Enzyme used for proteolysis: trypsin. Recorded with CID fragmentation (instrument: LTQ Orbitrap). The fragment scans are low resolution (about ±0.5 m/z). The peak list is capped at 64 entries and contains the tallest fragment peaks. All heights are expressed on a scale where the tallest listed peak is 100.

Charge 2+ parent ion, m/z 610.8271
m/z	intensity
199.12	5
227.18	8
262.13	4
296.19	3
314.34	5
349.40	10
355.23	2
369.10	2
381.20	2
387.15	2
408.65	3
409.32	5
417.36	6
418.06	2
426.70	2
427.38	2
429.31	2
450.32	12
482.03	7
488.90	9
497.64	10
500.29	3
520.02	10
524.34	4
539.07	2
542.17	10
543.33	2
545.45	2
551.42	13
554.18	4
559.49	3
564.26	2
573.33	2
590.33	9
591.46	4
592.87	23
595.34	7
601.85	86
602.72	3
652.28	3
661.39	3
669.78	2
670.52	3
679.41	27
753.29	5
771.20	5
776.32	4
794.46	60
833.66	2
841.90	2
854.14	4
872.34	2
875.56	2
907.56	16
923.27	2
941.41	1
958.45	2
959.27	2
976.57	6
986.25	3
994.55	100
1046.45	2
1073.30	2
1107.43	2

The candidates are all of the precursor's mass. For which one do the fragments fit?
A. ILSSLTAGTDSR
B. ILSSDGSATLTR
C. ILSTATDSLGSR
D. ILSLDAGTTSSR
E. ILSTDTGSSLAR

ILSLDAGTTSSR, choice D. Matched b and y ions stand at 10 for A, 9 for B, 10 for C, 20 for D and 9 for E.

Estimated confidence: high, 99%
Peak annotations: 227.18 b2, 262.13 y2, 314.34 b3, 349.40 y3, 409.32 b4-18, 427.38 b4, 450.32 y4, 488.90 y10-18^2, 497.64 y10^2, 524.34 b5-18, 551.42 y5, 590.33 y6-18, 591.46 y6-18 M+1, 595.34 b6-18, 601.85 p-18^2, 661.39 y7-18, 670.52 b7, 679.41 y7, 794.46 y8, 907.56 y9, 976.57 y10-18, 994.55 y10